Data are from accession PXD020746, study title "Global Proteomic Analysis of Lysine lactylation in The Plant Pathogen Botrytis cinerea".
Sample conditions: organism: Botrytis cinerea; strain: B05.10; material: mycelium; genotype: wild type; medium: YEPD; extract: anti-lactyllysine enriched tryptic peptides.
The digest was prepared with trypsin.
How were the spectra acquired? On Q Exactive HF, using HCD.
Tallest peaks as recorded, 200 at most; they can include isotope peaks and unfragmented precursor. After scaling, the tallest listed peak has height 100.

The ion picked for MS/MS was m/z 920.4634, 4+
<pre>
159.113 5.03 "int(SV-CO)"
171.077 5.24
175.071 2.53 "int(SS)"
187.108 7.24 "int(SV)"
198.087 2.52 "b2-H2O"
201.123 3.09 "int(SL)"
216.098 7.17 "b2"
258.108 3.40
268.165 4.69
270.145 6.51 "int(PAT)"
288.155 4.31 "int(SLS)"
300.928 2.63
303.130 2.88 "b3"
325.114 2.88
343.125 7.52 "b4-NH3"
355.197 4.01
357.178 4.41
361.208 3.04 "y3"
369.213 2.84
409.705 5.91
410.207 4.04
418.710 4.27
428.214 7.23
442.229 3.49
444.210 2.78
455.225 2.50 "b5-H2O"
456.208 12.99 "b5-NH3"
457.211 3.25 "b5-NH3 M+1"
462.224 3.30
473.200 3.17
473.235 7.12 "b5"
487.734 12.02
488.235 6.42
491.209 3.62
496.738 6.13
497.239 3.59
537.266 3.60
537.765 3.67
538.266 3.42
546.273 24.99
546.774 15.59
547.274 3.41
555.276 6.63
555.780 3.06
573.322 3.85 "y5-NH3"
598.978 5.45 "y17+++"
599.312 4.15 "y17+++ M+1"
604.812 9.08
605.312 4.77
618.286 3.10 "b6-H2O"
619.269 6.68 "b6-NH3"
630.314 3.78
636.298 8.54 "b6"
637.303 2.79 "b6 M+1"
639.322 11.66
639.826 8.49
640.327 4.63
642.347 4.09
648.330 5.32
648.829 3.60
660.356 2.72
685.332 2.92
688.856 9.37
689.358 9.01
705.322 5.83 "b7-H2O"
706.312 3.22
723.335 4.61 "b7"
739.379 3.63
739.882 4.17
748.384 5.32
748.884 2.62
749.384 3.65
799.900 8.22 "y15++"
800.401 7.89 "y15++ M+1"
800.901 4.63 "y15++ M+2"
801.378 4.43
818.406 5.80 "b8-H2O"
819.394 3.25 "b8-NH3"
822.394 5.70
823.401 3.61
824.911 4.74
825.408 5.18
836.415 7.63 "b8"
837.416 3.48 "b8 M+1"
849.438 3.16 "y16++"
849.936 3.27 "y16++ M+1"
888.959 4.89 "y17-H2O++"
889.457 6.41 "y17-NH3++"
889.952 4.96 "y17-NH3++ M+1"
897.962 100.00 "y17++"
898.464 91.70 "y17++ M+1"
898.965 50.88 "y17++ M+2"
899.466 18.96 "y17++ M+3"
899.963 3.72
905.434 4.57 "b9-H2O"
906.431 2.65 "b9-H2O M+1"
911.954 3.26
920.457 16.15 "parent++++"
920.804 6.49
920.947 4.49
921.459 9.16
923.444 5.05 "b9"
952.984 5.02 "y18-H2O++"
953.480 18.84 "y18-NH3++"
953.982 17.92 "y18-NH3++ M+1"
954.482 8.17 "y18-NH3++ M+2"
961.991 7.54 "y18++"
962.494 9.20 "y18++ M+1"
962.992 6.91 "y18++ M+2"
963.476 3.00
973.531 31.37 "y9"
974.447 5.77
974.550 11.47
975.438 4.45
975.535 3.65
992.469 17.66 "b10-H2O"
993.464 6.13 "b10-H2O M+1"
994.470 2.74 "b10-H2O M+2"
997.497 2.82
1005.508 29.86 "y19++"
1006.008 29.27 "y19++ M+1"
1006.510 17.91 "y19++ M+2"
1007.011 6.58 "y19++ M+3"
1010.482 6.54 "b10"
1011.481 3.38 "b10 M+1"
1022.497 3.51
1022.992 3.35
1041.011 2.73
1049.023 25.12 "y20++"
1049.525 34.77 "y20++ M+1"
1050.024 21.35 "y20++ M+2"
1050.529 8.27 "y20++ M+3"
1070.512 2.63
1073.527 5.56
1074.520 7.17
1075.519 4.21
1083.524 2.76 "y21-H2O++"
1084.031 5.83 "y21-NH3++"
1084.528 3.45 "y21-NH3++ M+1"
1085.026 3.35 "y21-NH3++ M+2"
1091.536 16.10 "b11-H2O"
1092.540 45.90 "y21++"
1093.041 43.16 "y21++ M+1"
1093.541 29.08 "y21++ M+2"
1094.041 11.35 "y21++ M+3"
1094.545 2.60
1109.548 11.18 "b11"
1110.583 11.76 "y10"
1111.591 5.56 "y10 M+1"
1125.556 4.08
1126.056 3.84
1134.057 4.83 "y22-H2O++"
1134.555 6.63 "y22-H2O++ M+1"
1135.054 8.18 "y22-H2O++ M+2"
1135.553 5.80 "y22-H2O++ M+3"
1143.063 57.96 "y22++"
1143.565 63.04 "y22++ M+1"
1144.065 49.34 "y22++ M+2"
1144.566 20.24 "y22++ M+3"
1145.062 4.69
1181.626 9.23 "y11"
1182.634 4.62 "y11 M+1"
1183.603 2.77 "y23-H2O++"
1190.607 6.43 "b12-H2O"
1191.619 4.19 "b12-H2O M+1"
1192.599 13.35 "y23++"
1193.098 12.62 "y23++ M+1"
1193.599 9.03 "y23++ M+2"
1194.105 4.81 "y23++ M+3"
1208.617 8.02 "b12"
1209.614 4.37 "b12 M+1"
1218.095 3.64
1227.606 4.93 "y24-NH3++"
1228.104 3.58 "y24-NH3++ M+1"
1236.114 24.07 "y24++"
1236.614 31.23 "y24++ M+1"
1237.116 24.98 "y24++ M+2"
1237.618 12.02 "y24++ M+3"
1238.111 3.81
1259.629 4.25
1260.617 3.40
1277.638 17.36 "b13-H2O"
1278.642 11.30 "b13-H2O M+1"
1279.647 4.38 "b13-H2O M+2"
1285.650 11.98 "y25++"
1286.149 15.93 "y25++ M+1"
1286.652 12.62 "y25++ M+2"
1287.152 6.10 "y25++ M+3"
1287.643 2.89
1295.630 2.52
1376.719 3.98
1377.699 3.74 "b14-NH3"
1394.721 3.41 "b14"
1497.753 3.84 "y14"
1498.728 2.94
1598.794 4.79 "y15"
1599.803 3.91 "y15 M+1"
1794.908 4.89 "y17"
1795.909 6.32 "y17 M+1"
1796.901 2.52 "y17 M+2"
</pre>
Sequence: QSSGLYSLSSVVSVTSSSQPVTCNVAHPATNTKVDK
Match confidence: secure, 99%
Modifications: none
Molecular formula: C155H256N44O57S
Monoisotopic mass: 3677.8207 Da
Error: +1.0 ppm
Intensity explained: 78%
Cleavages seen: 24 of 35
Neutral mass: 3677.824 Da
Residues the ladder does not order: Q1-S2, G4-L5, C23-V25, P28-K33, V34-K36